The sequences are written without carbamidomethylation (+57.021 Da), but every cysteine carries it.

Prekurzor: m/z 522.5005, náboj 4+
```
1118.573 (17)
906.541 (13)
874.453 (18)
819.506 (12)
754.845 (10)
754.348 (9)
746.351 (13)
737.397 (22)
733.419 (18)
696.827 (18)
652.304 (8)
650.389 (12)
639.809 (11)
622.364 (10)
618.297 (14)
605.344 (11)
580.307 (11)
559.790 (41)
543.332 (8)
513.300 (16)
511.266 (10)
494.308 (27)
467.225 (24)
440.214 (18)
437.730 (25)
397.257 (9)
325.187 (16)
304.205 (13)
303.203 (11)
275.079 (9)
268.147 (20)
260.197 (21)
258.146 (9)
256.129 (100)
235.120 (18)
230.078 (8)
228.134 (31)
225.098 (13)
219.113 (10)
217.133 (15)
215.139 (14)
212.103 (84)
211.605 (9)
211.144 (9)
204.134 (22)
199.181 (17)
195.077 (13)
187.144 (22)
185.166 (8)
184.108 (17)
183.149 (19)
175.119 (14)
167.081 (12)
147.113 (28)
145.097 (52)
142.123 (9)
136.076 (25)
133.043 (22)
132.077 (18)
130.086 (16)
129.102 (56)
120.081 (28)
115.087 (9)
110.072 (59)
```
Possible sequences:
1) (+26)-TQPNLDNCPFHDQPHLK - highly likely, 85%
Mods: an acetaldehyde adduct on the N-terminus; Calculated mass: 2085.9691 Da; Precursor error: +1.8 ppm; Explained intensity: 63%; Backbone bonds with an ion: 14 of 16; Source protein: Cystatin-C (CST3, P01034); Residues: 102-118; Observed mass: 2085.973 Da
Peaks accounted for: [(110.072, "immonium H"), (120.081, "immonium F"), (129.102, "y1-H2O"), (130.086, "y1-NH3"), (133.043, "immonium C(cam)"), (147.113, "y1"), (184.108, "int(PN-CO)"), (212.103, "int(PN)"), (228.134, "a2"), (230.078, "int(DN)"), (235.120, "int(PH)"), (256.129, "b2"), (260.197, "y2"), (275.079, "int(NC)"), (325.187, "a3"), (397.257, "y3"), (437.730, "y7++"), (440.214, "int(PNLD)"), (467.225, "b4"), (494.308, "y4"), (511.266, "y8++"), (559.790, "y9++"), (580.307, "b5"), (605.344, "y5-NH3"), (622.364, "y5"), (639.809, "y10++"), (696.827, "y11++"), (737.397, "y6"), (754.348, "y12++"), (754.845, "y12++ 13C"), (874.453, "y7"), (1118.573, "y9")]

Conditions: The sample comes from Homo sapiens. Conditions of this sample: strain: LN308 glioblastoma cell line; material: conditioned medium (secretome); medium: serum-free DMEM; extract: ethanol-precipitated proteins, tryptic digest. Peptides were generated by digestion with trypsin. Spectra from Q Exactive, fragmentation method HCD.